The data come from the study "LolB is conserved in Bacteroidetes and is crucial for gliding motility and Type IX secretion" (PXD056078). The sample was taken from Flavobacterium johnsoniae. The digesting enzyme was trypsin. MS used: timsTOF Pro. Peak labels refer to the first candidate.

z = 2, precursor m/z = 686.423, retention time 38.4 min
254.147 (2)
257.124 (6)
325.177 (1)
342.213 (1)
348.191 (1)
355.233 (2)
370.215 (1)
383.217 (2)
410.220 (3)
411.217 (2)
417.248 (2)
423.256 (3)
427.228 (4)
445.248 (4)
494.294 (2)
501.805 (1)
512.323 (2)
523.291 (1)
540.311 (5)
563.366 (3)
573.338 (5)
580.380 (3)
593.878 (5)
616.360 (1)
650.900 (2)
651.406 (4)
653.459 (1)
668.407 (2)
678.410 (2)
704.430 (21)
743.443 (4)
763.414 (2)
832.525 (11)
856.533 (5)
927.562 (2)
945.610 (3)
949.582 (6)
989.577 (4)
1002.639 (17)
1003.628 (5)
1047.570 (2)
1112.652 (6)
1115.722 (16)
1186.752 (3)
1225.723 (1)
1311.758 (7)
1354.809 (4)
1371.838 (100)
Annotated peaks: 1371.84 p | 704.43 y6 | 1002.64 y9 | 1115.72 y10 | 832.53 y7 | 949.58 b10 | 257.12 b3 | 1112.65 b11 | 540.31 b6 | 593.88 y11^2+ | 427.23 b5 | 1186.75 y11 | 945.61 y8 | 423.26 y3 | 494.29 y4 | 650.90 y12^2+ | 668.41 b7 | 355.23 int. ALGL | 1225.72 b12 | 348.19 int. LAY | 523.29 b6-NH3
Peptide: ANALGLKPLAYIK
Reliability: 99%
Runners-up: nothing close
Modified residues: none; Chemical formula: C65H110N16O16; Intensity explained: 74%; Bonds covered: 11 of 12; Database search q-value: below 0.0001; Order not shown by the fragments: P8-L9